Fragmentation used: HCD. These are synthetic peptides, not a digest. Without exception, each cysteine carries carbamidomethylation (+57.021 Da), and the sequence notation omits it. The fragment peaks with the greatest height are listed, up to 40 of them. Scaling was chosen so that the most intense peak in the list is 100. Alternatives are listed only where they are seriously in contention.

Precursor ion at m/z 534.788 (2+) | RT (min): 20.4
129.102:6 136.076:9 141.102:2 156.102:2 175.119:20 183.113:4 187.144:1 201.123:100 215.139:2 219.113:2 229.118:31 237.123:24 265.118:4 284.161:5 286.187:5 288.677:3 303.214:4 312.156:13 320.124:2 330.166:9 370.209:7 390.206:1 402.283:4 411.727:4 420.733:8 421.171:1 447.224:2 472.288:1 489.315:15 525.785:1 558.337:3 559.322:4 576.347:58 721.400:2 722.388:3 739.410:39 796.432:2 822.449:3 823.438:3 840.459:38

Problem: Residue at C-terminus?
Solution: It is arginine (R).

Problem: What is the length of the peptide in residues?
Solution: Number of residues: 9.

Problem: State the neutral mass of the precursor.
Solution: 1067.561 Da. Working: subtract the proton mass 1.00728 from the m/z, then multiply by 2.

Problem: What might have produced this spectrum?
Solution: DLTYSSVKR
Posterior probability: 0.99

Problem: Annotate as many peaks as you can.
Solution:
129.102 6 unassigned
136.076 9 immonium Y
141.102 2 unassigned
156.102 2 unassigned
175.119 20 y1
183.113 4 unassigned
187.144 1 internal-LT-CO
201.123 100 a2
215.139 2 internal-LT
219.113 2 unassigned
229.118 31 b2
237.123 24 internal-TY-CO
265.118 4 internal-TY
284.161 5 unassigned
286.187 5 y2-NH3
288.677 3 y5 2+
303.214 4 y2
312.156 13 b3-H2O
320.124 2 unassigned
330.166 9 b3
370.209 7 y6 2+
390.206 1 unassigned
402.283 4 y3
411.727 4 y7-H2O 2+
420.733 8 y7 2+
421.171 1 unassigned
447.224 2 unassigned
472.288 1 y4-NH3
489.315 15 y4
525.785 1 prec-H2O 2+
558.337 3 y5-H2O
559.322 4 y5-NH3
576.347 58 y5
721.400 2 y6-H2O
722.388 3 y6-NH3
739.410 39 y6
796.432 2 unassigned
822.449 3 y7-H2O
823.438 3 y7-NH3
840.459 38 y7